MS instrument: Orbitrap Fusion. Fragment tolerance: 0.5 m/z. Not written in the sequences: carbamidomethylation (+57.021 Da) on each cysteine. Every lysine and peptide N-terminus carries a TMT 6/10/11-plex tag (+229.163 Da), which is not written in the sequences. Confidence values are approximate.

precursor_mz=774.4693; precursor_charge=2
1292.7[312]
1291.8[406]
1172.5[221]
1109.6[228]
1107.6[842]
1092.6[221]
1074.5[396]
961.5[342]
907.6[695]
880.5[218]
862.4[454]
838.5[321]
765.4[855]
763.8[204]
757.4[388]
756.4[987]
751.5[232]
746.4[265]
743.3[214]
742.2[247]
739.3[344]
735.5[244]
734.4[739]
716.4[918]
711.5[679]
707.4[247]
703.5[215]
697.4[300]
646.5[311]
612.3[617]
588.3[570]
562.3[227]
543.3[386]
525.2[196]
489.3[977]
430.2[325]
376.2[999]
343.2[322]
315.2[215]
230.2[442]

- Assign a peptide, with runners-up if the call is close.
  ISLS[Phospho]LHVLK - almost certain, 99%

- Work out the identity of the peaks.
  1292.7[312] none
1291.8[406] none
1172.5[221] b8
1109.6[228] none
1107.6[842] y8-98
1092.6[221] none
1074.5[396] none
961.5[342] b7-98
907.6[695] y6-98
880.5[218] none
862.4[454] b6-98
838.5[321] y5
765.4[855] parent-18^2
763.8[204] none
757.4[388] none
756.4[987] none
751.5[232] none
746.4[265] none
743.3[214] none
742.2[247] none
739.3[344] none
735.5[244] none
734.4[739] none
716.4[918] none
711.5[679] none
707.4[247] y4-18
703.5[215] none
697.4[300] none
646.5[311] none
612.3[617] b4-98
588.3[570] y3
562.3[227] none
543.3[386] b3
525.2[196] b3-18
489.3[977] y2
430.2[325] b2
376.2[999] y1
343.2[322] b1
315.2[215] a1
230.2[442] none